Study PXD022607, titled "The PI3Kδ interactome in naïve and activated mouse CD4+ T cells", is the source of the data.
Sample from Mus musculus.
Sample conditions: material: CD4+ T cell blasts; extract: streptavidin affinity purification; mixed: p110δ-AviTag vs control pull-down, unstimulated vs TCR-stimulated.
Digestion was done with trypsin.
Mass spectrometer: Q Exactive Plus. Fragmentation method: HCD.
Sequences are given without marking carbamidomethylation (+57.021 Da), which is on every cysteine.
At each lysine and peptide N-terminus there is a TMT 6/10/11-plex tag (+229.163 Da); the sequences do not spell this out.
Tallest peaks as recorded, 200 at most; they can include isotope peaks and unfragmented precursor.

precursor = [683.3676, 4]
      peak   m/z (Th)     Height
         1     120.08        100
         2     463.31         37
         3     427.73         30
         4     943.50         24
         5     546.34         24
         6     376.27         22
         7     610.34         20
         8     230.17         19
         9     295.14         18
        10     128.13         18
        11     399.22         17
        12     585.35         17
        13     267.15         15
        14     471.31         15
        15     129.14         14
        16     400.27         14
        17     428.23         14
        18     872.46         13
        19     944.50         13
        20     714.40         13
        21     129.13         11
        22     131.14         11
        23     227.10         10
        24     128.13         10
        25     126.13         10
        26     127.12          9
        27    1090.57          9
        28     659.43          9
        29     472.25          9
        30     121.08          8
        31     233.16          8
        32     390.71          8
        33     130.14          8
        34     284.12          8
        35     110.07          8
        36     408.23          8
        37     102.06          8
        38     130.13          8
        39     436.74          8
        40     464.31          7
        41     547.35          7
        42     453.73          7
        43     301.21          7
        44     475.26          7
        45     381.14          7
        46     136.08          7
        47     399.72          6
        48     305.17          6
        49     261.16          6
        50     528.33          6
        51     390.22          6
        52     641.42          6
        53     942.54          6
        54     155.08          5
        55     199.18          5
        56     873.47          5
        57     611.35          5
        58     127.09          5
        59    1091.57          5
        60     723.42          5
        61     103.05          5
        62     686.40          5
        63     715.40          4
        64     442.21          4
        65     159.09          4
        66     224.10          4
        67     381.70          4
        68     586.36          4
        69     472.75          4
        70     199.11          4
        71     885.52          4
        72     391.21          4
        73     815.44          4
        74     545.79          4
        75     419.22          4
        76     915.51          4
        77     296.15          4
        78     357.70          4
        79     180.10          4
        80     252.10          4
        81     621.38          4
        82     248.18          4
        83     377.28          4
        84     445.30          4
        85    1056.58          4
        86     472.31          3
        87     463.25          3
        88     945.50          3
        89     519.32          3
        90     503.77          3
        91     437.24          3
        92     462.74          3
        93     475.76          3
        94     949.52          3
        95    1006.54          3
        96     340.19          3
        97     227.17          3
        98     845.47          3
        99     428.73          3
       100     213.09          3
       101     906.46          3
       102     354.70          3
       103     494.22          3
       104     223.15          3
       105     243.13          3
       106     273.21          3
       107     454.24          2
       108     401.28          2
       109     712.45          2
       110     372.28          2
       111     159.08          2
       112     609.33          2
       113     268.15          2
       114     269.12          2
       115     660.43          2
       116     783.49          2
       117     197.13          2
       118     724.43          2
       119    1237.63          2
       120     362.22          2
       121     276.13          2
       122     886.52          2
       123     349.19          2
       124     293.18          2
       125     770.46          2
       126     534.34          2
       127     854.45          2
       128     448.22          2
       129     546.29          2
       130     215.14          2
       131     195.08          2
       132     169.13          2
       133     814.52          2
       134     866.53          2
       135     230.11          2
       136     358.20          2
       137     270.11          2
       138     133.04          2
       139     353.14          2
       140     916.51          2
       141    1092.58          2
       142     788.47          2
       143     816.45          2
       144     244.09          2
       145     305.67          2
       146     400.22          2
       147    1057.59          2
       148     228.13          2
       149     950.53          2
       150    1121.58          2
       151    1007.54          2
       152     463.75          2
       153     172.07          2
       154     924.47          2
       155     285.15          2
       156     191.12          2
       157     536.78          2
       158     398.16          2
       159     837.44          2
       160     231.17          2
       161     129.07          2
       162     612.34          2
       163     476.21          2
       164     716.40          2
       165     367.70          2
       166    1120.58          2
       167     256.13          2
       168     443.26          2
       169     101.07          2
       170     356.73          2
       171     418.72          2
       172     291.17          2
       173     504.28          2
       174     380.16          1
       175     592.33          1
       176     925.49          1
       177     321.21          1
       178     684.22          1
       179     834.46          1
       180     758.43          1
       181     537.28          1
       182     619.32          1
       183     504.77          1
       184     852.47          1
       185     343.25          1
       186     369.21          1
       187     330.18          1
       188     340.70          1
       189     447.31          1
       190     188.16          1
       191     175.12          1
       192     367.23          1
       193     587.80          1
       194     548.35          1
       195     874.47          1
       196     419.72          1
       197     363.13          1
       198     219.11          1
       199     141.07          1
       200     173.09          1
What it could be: {"AVANETGAFFFLINGPEIM[+15.9949]SK": "99%"}
PTMs: oxidation on M19
Error: -3.3 ppm
Backbone bonds with an ion: 18 of 20
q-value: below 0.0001
From protein: Transitional endoplasmic reticulum ATPase (Vcp, Q01853)
Residues the ladder does not order: F11-I13
Ion assignments:
y1: 376.27
y2: 463.31
y3: 610.34
y4: 723.42
y4²⁺: 362.22
y5: 852.47
y6: 949.52
y6²⁺: 475.26
y7: 1006.54
y7²⁺: 503.77
y8: 1120.58
b1: 301.21
b2: 400.27
b3: 471.31
b4: 585.35
b5: 714.40
b6: 815.44
b7: 872.46
b8: 943.50
b9: 1090.57
b10: 1237.63
y2-H2O: 445.30
y2-H2O²⁺: 223.15
y3-CH4SO: 546.34
y3-H2O: 592.33
y4-CH4SO: 659.43
y5-CH4SO: 788.47
y5-H2O: 834.46
y6-CH4SO: 885.52
y6-CH4SO²⁺: 443.26
y7-CH4SO: 942.54
y8-CH4SO: 1056.58
b7-H2O: 854.45
b8-H2O: 925.49
a1: 273.21
a2: 372.28
a5: 686.40
a8: 915.51
int(GA-CO): 101.07
int(GP-CO): 127.09
int(GA): 129.07
int(TG-H2O): 141.07
int(GP): 155.08
int(TG): 159.08
int(NG): 172.07
int(AF-CO): 191.12
int(PE-CO): 199.11
int(LI-CO): 199.18
int(EI-CO): 215.14
int(AF): 219.11
int(PE): 227.10
int(LI): 227.17
int(IN): 228.13
int(TGA): 230.11
int(FL-CO): 233.16
int(EI): 243.13
int(NE): 244.09
int(FL): 261.16
int(FF-CO): 267.15
int(NGP): 269.12
int(GAF): 276.13
int(GPE): 284.12
int(VAN): 285.15
int(FF): 295.14
int(PEI): 340.19
int(NGPE): 398.16
int(FFL): 408.23
int(FFF): 442.21
E immonium: 102.06
F immonium: 120.08
tag ion: 230.17
tag reporter: 126.13
tag reporter: 127.12
tag reporter: 128.13
tag reporter: 128.13
tag reporter: 129.13
tag reporter: 129.14
tag reporter: 130.13
tag reporter: 130.14
tag reporter: 131.14
F immonium isotope: 121.08
tag ion isotope: 231.17
int(FF-CO) isotope: 268.15
int(FF) isotope: 296.15
y1 isotope: 377.28
b2 isotope: 401.28
y2 isotope: 464.31
b3 isotope: 472.31
y6²⁺ isotope: 475.76
y7²⁺ isotope: 504.28
y3-CH4SO isotope: 547.35
y3-CH4SO 2nd isotope: 548.35
b4 isotope: 586.36
y3 isotope: 611.35
y4-CH4SO isotope: 660.43
b5 isotope: 715.40
b5 2nd isotope: 716.40
y4 isotope: 724.43
b6 isotope: 816.45
b7 isotope: 873.47
b7 2nd isotope: 874.47
y6-CH4SO isotope: 886.52
a8 isotope: 916.51
b8 isotope: 944.50
b8 2nd isotope: 945.50
y6 isotope: 950.53
y7 isotope: 1007.54
y8-CH4SO isotope: 1057.59
b9 isotope: 1091.57
b9 2nd isotope: 1092.58
y8 isotope: 1121.58